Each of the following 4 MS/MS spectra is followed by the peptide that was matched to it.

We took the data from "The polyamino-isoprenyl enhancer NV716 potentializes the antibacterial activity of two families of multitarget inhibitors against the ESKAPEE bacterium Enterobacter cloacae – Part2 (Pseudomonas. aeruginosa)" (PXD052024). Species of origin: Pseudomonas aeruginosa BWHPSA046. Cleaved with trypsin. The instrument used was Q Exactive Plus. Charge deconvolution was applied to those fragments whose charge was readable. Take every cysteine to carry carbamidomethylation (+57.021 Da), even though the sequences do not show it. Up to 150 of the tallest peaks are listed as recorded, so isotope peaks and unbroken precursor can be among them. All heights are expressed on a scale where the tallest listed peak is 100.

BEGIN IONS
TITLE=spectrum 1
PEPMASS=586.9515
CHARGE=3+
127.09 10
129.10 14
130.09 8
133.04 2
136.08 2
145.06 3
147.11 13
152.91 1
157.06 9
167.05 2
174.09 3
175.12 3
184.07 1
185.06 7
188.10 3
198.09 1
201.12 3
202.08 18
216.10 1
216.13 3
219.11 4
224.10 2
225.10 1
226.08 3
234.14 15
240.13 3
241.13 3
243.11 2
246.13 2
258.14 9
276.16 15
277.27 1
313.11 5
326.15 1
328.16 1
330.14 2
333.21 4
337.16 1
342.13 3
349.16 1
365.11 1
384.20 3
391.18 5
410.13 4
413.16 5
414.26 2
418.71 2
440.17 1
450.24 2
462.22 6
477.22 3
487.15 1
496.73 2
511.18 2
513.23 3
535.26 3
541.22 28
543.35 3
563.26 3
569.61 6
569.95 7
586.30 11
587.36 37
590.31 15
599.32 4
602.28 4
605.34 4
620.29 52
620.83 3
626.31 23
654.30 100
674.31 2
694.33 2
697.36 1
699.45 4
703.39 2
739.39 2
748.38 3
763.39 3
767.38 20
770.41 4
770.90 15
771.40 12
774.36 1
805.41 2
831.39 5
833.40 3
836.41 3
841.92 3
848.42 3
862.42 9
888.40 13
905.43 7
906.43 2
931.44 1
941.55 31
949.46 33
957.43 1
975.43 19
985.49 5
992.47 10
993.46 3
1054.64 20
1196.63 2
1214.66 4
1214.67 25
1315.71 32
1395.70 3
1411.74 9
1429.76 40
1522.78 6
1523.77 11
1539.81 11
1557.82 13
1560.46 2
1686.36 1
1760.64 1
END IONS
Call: M[Oxidation]GHAGAIISGGK[Carbamyl]GTADEK (0.85)
Interpreted peaks:
129.10 y1-H2O
130.09 y1-NH3
147.11 y1
184.07 int. SGG-H2O
202.08 int. SGG
258.14 y2-H2O
276.16 y2
337.16 int. HAGA
342.13 b3
349.16 b4-CH4SO
384.20 b8(2+)
391.18 y3
413.16 b4
418.71 b9-H2O(2+)
462.22 y4
477.22 b6-CH4SO
496.73 y10(2+)
513.23 a6
541.22 b6
563.26 y5
590.31 b7-CH4SO
602.28 y6-H2O
620.29 y6
626.31 a7
654.30 b7
703.39 b8-CH4SO
739.39 a8
767.38 b8
774.36 y7-NH3
831.39 y8-NH3
836.41 b9-H2O
848.42 y8
888.40 y9-NH3
905.43 y9
975.43 y10-NH3
992.47 y10

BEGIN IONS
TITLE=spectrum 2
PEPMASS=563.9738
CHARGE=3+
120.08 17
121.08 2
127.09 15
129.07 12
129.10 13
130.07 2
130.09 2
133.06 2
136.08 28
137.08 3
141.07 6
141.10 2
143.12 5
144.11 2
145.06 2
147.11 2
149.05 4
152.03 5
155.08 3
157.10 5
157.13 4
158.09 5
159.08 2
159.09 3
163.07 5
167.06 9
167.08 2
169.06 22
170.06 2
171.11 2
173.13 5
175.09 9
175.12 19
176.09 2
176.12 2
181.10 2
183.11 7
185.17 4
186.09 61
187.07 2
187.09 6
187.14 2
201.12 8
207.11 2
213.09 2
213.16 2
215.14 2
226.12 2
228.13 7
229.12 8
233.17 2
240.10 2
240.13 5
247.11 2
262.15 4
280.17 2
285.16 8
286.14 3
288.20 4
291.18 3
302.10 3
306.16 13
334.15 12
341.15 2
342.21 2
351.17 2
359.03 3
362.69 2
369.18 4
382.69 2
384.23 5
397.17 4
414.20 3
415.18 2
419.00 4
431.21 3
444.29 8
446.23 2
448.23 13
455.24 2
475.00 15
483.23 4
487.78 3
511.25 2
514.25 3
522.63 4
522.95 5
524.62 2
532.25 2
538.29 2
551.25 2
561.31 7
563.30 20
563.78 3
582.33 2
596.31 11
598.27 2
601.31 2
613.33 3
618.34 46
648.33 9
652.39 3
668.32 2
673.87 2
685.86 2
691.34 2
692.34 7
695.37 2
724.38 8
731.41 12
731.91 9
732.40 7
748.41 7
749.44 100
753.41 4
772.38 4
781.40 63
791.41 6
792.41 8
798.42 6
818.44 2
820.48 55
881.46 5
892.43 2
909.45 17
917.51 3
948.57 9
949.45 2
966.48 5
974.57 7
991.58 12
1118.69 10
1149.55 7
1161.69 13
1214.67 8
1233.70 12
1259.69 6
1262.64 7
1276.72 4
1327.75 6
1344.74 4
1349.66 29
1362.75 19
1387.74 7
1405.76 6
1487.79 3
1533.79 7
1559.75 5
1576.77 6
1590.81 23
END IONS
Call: GQVEDGLK[Carbamyl]APAHGLVR (0.90)
Interpreted peaks:
158.09 a2
169.06 b2-NH3
170.06 b2-NH3 isotope
175.12 y1
176.12 y1 isotope
186.09 b2
187.09 b2 isotope
240.13 int. APA
285.16 b3
286.14 int. DGL
291.18 y5(2+)
302.10 int. EDG
342.21 int. GLK[Carbamyl]
397.17 b4-NH3
414.20 b4
415.18 int. EDGL
444.29 y4
487.78 y9-NH3(2+)
511.25 b10-NH3(2+)
652.39 y6
749.44 y7
820.48 y8
991.58 y9
1161.69 y11
1259.69 y12-NH3
1276.72 y12
1387.74 y13-H2O
1405.76 y13
1487.79 y14-NH3

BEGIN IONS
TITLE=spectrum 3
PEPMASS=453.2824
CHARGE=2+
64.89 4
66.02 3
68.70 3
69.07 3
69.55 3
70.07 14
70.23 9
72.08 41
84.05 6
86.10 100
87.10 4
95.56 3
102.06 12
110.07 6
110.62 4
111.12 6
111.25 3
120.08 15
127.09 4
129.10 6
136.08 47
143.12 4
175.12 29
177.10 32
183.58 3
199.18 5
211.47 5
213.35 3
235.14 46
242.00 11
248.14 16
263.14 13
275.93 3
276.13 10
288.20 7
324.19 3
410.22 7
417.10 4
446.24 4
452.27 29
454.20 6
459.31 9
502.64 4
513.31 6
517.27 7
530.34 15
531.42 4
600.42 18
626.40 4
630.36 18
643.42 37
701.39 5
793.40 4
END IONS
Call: VYLAIK[Carbamyl]R (0.90)
Interpreted peaks:
72.08 imm. V
86.10 imm. L/I
87.10 imm. L/I isotope
136.08 imm. Y
175.12 y1
235.14 a2
263.14 b2
459.31 y3
513.31 y4-NH3
530.34 y4
626.40 y5-NH3
643.42 y5

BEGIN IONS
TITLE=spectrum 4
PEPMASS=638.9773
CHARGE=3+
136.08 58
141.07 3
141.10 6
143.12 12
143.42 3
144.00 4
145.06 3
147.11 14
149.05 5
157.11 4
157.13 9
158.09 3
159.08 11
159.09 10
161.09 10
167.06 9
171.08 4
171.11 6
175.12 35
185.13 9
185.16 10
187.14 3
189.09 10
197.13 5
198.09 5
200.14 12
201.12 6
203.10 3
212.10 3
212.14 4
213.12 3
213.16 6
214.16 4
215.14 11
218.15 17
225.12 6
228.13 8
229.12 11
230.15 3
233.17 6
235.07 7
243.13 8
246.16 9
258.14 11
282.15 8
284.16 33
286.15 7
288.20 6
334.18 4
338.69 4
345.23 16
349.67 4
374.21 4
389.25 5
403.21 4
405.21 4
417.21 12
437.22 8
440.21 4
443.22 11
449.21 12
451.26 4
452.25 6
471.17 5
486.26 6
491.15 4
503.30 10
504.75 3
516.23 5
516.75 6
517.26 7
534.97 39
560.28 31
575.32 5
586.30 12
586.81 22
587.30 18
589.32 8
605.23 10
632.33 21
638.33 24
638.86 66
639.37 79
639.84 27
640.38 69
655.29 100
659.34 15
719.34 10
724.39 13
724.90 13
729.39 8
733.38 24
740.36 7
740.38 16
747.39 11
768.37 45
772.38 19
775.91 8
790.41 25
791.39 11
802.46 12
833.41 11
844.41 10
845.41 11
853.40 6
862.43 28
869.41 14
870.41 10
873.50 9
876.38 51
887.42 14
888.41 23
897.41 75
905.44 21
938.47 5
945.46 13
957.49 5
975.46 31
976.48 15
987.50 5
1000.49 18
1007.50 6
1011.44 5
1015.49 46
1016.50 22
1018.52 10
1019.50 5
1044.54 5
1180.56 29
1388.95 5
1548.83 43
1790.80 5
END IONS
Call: ALDHAM[Oxidation]IELDGTENK[Carbamyl]AK (0.90)
Interpreted peaks:
147.11 y1
157.13 a2
185.13 b2
200.14 y2-H2O
201.12 y2-NH3
218.15 y2
282.15 b3-H2O
389.25 y3
437.22 b4
440.21 b8-H2O(2+)
449.21 b8(2+)
471.17 int. DHAM[Oxidation]
486.26 y4-NH3
503.30 y4
632.33 y5
655.29 b6
733.38 y6
740.38 a7
768.37 b7
790.41 y7
833.41 b8-CH4SO
869.41 a8
870.41 a8 isotope
876.38 b16-NH3(2+)
887.42 y8-H2O
888.41 y8-NH3
897.41 b8
905.44 y8
1000.49 y9-H2O
1018.52 y9